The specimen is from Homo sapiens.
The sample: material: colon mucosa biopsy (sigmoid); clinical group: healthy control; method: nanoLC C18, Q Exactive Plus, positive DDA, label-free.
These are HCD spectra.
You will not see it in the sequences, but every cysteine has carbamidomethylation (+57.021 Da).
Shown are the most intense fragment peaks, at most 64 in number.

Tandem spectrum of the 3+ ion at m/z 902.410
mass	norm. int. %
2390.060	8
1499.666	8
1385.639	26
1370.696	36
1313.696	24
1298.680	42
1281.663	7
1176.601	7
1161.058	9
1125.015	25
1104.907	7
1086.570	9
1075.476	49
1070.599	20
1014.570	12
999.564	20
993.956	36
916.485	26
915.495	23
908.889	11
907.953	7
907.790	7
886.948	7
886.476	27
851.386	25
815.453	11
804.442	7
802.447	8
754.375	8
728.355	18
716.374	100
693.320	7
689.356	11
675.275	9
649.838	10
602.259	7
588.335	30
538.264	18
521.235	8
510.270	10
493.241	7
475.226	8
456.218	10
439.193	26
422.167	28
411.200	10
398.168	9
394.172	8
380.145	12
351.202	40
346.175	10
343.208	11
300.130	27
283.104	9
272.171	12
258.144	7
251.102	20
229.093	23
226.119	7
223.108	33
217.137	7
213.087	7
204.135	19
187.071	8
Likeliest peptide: GVNNAVYGIDAMNPSSRDDFTEFGK via the M+1 peak (prob. 0.60); GVNN(+0.98)AVYGIDAMNPSSRDDFTEFGK (prob. 0.15); GVN(+0.98)NAVYGIDAMNPSSRDDFTEFGK (prob. 0.10)
Species: Homo sapiens
Ion assignments (first sequence):
204.135 y2
351.202 y3
728.355 y6
1385.639 y12
693.320 y12++
1499.666 y13
851.386 y15++
908.889 y16++
993.956 y18++
1075.476 y19++
1125.015 y20++
456.218 b5
439.193 b5-NH3
538.264 b6-NH3
300.130 int NNA